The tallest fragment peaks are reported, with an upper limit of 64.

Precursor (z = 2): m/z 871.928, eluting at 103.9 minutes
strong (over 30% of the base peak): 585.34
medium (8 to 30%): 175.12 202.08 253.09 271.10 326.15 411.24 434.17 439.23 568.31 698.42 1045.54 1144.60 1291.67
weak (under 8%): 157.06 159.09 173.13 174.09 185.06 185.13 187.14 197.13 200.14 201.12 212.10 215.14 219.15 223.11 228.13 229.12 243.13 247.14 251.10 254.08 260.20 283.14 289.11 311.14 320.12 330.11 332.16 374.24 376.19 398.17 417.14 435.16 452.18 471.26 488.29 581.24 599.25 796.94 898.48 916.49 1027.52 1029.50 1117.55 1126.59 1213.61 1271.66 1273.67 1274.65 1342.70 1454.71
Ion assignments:
y(2) +IK	260.20
y(3) +N	374.24
y(4) +N	488.29
y(5) +P	585.34
y(6) +I	698.42
y(7) +W[Dioxidation]	916.49
y(8) +E	1045.54
y(9) +V	1144.60
y(10) +F	1291.67
b(2) +NS	202.08
b(3) +S	289.11
b(4) +Y	452.18
b(5) +F	599.25
y(4)-NH3	471.26
y(5)-NH3	568.31
y(8)-H2O	1027.52
y(9)-H2O	1126.59
y(10)-NH3	1274.65
b(2)-NH3	185.06
b(3)-H2O	271.10
b(4)-H2O	434.17
b(5)-H2O	581.24
a(2)	174.09
internal NI-CO	200.14
internal VE-CO	201.12
internal PN	212.10
internal FV-CO	219.15
internal SY-CO	223.11
internal NI	228.13
internal VE	229.12
internal FV	247.14
internal SY	251.10
internal YF-CO	283.14
internal YF	311.14
internal PNN	326.15
internal W[Dioxidation]I	332.16
internal FVE	376.19
internal SYF	398.17
internal IPNN	439.23
imm(W)	159.09
Candidates:
* NSSYFVEW[Dioxidation]IPNNIK, 90%
Modified residues: dioxidation on W8
Bond coverage: 11 of 13
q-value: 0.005
Observed mass: 1741.841 Da
Residues whose order the peaks leave open: N1-S2, I13-K14

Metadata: Enzyme: trypsin. The mass spectrometer was Q Exactive.